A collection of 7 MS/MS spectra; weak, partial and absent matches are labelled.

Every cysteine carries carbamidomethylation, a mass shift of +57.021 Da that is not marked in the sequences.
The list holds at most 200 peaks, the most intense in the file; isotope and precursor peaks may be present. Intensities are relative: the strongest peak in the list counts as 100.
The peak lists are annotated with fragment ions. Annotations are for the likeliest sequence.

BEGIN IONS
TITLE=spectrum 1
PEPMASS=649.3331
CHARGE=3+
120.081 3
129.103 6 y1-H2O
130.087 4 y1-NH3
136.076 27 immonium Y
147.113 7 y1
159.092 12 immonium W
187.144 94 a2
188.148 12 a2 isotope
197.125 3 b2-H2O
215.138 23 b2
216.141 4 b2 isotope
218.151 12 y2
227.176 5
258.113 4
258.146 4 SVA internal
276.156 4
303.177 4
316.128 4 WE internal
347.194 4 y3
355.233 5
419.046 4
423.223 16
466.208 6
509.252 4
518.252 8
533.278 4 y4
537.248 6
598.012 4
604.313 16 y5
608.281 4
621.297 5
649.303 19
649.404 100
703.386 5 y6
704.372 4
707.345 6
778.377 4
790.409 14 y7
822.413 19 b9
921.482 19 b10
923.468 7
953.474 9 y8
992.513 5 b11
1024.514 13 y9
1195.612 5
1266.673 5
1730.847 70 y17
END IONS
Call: TLAEAGHAAVAYSVAWEAK at M+1
Confidence: confident, 99%
Cleavages seen: 11 of 18 | Measured neutral mass: 1944.977 Da (M+1 peak)

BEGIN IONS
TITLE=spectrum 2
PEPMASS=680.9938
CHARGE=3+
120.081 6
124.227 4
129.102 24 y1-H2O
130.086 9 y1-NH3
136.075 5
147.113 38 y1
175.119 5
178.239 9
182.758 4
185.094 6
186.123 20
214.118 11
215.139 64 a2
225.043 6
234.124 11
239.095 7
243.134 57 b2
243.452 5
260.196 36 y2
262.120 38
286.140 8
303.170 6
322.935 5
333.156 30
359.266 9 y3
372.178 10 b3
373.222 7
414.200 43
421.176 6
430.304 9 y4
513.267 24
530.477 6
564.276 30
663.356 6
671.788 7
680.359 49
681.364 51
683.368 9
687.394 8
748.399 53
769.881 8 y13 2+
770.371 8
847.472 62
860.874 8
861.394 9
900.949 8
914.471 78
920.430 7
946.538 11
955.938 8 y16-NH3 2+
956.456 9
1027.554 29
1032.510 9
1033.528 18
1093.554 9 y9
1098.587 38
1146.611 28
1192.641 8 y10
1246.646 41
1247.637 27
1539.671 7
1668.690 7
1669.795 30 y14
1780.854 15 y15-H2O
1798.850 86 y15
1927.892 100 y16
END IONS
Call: IEEMNTMVQQQQEAVIK with a sodium ion in place of a proton (+21.982 Da); the site is not settled
Confidence: probable, 90%
Measured neutral mass: 2039.960 Da

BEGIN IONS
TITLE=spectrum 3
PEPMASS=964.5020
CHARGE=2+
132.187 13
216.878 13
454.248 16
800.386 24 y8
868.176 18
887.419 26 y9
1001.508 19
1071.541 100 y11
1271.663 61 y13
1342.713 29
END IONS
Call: AIEASLASIALSAAPEEAGR at M+1
Confidence: probable, 90%
Cleavages seen: 4 of 19 | Measured neutral mass: 1926.989 Da (M+1 peak)

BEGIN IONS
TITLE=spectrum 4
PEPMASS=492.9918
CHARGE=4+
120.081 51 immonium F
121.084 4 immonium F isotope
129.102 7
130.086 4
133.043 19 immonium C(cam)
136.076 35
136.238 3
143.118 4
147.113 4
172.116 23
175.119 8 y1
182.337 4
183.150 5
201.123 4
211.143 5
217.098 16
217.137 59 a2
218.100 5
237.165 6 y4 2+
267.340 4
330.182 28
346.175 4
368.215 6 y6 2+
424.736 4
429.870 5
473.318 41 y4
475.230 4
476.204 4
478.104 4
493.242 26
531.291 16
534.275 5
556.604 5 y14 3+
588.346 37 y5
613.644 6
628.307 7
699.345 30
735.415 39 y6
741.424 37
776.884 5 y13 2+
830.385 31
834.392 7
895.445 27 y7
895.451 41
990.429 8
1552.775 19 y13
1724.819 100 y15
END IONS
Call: MLGN[+0.9840]GRLEAMCFDGIKR
Confidence: probable, 85%
Not ruled out: other - unlikely, 15%
Precursor error: +0.1 ppm | Cleavages seen: 8 of 16 | Measured neutral mass: 1967.938 Da

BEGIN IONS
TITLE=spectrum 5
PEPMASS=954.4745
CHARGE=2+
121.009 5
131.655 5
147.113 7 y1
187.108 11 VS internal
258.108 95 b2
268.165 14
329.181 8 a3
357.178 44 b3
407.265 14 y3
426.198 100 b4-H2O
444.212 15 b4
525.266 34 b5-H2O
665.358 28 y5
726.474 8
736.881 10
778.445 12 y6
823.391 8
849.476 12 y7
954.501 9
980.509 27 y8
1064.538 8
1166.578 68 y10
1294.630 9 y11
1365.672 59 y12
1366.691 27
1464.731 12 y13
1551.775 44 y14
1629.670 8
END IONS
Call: [+43.0058]-DVVSVAQGEMALEEFLK
Confidence: probable, 85%
Not ruled out: other - unlikely, 15%
Precursor error: -0.1 ppm | Cleavages seen: 12 of 16 | Measured neutral mass: 1906.934 Da

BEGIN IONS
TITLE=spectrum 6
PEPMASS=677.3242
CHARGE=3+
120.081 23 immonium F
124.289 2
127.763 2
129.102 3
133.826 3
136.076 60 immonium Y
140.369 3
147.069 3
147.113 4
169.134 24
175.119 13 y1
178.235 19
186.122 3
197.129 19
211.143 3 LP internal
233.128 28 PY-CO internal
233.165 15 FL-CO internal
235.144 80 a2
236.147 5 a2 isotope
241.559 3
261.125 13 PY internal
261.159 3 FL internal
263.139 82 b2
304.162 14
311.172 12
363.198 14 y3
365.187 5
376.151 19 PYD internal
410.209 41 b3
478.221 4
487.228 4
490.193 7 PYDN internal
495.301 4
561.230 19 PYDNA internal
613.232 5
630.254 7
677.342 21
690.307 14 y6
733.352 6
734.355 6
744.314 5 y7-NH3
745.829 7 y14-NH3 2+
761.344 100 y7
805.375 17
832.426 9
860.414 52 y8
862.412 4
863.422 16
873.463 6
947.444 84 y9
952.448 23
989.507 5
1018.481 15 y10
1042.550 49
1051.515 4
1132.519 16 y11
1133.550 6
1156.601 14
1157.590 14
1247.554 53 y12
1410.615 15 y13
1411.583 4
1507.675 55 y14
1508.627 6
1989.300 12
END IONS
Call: YVFLPYDNASVAT[-18.0106]EDTSR
Confidence: possible, 60%
Not ruled out: YVFLPYDNASVATE[-18.0106]DTSR - unlikely, 25%; other - unlikely, 15%
These differ only in where the modification sits.
Measured neutral mass: 2028.951 Da

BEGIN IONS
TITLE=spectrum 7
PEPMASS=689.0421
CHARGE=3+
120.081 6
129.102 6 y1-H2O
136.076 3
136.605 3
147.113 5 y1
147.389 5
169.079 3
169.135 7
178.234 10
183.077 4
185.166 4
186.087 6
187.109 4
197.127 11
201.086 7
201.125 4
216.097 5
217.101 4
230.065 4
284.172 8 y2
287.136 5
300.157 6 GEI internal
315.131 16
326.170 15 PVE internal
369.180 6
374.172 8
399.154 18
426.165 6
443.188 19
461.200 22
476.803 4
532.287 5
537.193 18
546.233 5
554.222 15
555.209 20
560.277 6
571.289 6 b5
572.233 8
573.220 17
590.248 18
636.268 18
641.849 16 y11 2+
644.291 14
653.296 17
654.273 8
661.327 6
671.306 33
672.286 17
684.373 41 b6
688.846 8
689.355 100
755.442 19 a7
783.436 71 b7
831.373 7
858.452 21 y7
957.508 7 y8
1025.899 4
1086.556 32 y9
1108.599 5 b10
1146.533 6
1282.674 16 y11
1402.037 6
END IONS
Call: IRN[+0.9840]GEIVPVEVTCSLIHK
Confidence: probable, 85%
Not ruled out: other - unlikely, 15%
Precursor error: +0.3 ppm | Cleavages seen: 8 of 17 | Measured neutral mass: 2064.104 Da

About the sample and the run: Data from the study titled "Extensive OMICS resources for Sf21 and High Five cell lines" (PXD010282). Organisms in this study: Spodoptera frugiperda and Trichoplusia ni. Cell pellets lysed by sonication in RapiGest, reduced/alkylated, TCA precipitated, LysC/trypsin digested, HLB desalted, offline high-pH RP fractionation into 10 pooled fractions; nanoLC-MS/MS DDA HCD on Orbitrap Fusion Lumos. The sample was digested using trypsin. Note that fragments of known charge are reported as if singly charged.